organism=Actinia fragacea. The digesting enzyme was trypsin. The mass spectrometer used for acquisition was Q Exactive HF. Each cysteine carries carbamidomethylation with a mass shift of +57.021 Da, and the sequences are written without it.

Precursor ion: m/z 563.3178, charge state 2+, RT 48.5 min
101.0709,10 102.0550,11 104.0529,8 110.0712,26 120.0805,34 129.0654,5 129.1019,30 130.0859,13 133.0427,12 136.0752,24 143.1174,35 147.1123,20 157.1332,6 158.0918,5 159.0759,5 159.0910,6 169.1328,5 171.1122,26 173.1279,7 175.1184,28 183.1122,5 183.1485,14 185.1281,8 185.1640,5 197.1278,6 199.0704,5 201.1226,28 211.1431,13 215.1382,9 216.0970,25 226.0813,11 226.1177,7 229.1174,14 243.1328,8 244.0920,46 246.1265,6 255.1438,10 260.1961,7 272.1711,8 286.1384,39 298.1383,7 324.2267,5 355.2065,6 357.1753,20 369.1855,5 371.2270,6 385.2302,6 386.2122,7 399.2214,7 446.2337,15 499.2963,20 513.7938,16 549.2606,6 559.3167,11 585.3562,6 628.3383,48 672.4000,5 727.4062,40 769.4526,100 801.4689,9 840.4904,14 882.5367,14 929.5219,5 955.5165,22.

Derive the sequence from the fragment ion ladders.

The precursor ion at m/z 563.3178 carries charge 2+, so its neutral mass is 1124.621 Da.

y ions read from the C-terminal end; the starting point is water plus a proton (19.018):
y1 175.1184: +156.1006 = R
y2 272.1711: +97.0527 = P
y3 386.2122: +114.0411 = N
y4 499.2963: +113.0841 = L/I
y5 628.3383: +129.0420 = E
y6 727.4062: +99.0679 = V
y7 840.4904: +113.0842 = L/I
y8 955.5165: +115.0261 = D
From the last y ion up to MH+: 170.11 = a gap that fits A + V, or G + L/I (order open)

b ladder, read from the N-terminal end, beginning with a proton (1.007):
b2 171.1122: +170.1049 = a gap that fits A + V, or G + L/I (order open)
b3 286.1384: +115.0262 = D
b4 399.2214: +113.0830 = L/I

These steps get as far as [170.1049]DLVELNPR, leaving the gaps open. Any L could be I.

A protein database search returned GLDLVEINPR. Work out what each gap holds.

- GL: calculated 170.106, observed 170.1049
The peptide's calculated mass is 1124.619 Da.

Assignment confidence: firm, 99%
Peak annotations: {"y5": 628.3383, "y6": 727.4062, "b3": 286.1384, "a2": 143.1174, "y1": 175.1184, "b2": 171.1122, "y8": 955.5165, "y4": 499.2963, "int. EIN": 357.1753, "y7": 840.4904, "Imm-E": 102.0550, "y2-NH3": 255.1438, "y2": 272.1711, "b4": 399.2214, "y3": 386.2122, "a4": 371.2270, "y3-NH3": 369.1855, "y1-NH3": 158.0918}